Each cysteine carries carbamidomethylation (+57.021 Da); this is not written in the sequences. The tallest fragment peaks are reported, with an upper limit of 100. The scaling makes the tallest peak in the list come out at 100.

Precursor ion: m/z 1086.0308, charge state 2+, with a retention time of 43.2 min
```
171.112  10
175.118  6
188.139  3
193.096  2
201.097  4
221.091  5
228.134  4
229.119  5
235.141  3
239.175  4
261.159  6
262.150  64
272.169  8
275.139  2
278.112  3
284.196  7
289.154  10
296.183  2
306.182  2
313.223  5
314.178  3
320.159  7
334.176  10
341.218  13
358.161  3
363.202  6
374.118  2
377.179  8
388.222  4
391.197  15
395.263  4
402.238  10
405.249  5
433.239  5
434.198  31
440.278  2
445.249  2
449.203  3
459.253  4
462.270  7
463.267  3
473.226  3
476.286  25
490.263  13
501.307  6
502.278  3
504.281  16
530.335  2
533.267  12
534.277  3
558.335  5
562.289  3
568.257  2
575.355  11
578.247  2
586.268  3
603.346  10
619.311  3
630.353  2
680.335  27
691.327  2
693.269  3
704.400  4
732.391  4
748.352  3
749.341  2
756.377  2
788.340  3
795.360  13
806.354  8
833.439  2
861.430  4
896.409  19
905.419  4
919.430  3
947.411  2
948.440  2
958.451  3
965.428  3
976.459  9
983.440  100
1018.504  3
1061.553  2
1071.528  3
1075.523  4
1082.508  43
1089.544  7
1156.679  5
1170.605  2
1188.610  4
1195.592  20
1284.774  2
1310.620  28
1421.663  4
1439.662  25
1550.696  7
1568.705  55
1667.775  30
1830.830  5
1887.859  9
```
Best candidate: GILGYVEEDLVSTDFVGDSR - 0.99
Modifications: none
Precursor error: +1.9 ppm
Intensity explained: 76%
Cleavages seen: 18 of 19
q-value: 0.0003
Observed mass: 2170.047 Da
Residues whose order the peaks leave open: G1-I2
Fragment annotation:
  175.118 y1
  262.150 y2
  377.179 y3
  434.198 y4
  533.267 y5
  680.335 y6
  795.360 y7
  896.409 y8
  983.440 y9
  1082.508 y10
  1195.592 y11
  1310.620 y12
  1439.662 y13
  1568.705 y14
  1667.775 y15
  1830.830 y16
  1887.859 y17
  171.112 b2
  284.196 b3
  341.218 b4
  504.281 b5
  603.346 b6
  732.391 b7
  861.430 b8
  976.459 b9
  1089.544 b10
  1188.610 b11
  965.428 y9-H2O
  1421.663 y13-H2O
  1550.696 y14-H2O
  958.451 b9-H2O
  1071.528 b10-H2O
  1170.605 b11-H2O
  313.223 a4
  476.286 a5
  575.355 a6
  704.400 a7
  833.439 a8
  1061.553 a10
  193.096 GY-CO internal
  221.091 GY internal
  229.119 VE internal
  320.159 GYV internal
  334.176 LGY internal
  358.161 VEE internal
  374.118 EED internal
  449.203 GYVE internal

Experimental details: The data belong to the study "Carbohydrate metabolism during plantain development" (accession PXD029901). The sample was taken from Musa AAB Group. The peptides result from digestion with trypsin. MS used: Q Exactive.